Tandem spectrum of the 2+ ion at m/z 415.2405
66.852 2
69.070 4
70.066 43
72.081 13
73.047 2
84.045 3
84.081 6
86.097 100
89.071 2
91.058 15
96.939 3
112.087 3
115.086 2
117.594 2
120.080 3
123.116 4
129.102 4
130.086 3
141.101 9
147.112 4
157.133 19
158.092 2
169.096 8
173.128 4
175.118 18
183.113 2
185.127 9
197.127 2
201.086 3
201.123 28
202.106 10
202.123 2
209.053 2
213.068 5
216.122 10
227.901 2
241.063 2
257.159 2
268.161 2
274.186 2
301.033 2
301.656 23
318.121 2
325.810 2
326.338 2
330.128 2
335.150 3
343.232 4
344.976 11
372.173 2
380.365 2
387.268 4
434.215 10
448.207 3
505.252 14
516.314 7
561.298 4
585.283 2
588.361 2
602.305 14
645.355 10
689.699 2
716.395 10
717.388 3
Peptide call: IAEELVR (almost certain)
Monoisotopic mass: 828.4705 Da
Precursor error: -4.9 ppm
Explained intensity: 41%
Bonds covered: 6 of 6
Protein: Nicotinate-nucleotide--dimethylbenzimidazole phosphoribosyltransferase (cobT, A0A0K2GBR3)
Protein's organism: Nitrospira moscoviensis
Neutral mass: 828.466 Da
Explained peaks: immonium V (72.08), immonium E-H2O (84.05), immonium L/I (86.10), immonium R-NH3 (112.09), a2 (157.13), y1-NH3 (158.09), y1 (175.12), b2 (185.13), y2-NH3 (257.16), y2 (274.19), internal-AEE (330.13), internal-EEL (372.17), y3 (387.27), y4 (516.31), y5 (645.36), y6 (716.40)

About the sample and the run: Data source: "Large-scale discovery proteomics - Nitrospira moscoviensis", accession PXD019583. Taxonomy: Nitrospira moscoviensis. Digestion: trypsin. The instrument in this experiment was Q Exactive.